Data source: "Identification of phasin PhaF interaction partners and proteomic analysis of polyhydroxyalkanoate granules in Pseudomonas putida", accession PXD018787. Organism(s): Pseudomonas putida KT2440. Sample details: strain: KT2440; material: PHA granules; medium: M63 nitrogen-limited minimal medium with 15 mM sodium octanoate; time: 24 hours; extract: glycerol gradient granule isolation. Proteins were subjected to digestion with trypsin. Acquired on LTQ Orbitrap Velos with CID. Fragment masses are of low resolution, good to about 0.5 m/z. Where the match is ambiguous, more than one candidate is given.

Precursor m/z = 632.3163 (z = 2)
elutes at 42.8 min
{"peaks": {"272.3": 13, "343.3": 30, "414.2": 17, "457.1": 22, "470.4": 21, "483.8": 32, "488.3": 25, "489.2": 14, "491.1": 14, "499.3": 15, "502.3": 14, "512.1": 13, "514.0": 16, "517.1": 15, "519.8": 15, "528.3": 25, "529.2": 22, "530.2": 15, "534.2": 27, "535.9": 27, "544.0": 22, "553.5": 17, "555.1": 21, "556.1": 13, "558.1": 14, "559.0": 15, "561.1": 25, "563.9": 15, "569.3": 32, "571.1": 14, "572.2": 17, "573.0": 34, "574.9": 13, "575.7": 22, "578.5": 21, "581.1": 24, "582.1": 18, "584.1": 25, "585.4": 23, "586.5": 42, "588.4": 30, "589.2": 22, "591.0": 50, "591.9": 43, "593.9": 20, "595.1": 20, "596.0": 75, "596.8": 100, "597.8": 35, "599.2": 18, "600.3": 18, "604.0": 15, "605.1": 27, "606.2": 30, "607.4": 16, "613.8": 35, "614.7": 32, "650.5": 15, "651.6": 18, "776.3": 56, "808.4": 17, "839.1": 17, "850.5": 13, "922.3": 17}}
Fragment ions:
776.3	y7
343.3	y3
488.3	b5
528.3	y5
457.1	y4
470.4	b5-18
Possible identities: {"SGETLFTANPAR": "90%"}
Chemical formula: C54H86N16O19; Calculated mass: 1262.6255 Da; Mass error: -5.9 ppm; Explained intensity: 12%; Cleavages seen: 4 of 11; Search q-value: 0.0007; Taxon: Pseudomonas putida; Neutral mass: 1262.618 Da